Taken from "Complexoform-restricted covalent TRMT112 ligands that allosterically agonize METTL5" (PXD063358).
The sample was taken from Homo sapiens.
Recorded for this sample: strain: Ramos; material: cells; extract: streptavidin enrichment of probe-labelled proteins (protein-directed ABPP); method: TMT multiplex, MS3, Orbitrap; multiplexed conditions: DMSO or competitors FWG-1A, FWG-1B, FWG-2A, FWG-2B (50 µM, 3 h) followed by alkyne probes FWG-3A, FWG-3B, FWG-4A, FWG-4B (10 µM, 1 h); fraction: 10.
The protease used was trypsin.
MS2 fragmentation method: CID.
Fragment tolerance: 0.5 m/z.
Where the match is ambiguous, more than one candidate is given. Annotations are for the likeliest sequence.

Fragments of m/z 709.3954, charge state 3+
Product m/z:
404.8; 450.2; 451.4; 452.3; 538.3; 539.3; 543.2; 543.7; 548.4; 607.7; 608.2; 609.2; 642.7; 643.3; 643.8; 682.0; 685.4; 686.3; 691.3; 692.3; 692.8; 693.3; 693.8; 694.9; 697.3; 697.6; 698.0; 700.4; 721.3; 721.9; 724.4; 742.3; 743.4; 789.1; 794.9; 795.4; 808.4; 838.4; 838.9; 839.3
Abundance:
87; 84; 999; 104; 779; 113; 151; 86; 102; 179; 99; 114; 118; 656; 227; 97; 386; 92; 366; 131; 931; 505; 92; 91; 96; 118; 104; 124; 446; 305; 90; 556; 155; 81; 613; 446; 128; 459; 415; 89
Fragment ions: 451.4 [y1 +K(tmtpro)] | 538.3 [y2 +S] | 685.4 [y3 +F] | 742.3 [y4 +G] | 543.2 [b7^2] | 607.7 [b8^2 +E] | 643.3 [b9^2 +A] | 692.8 [b10^2 +V] | 721.3 [b11^2 +G] | 794.9 [b12^2 +F] | 838.4 [b13^2 +S] | 724.4 [y4-H2O] | 452.3 [y1 iso1] | 539.3 [y2 iso1] | 686.3 [y3 iso1] | 743.4 [y4 iso1]
Candidate: (tmtpro)-AAYTFNIEAVGFSK(tmtpro) - 0.90
Calculated mass: 2125.1705 Da | Precursor error: -2.9 ppm | Intensity explained: 62% | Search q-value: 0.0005 | Taxon: Homo sapiens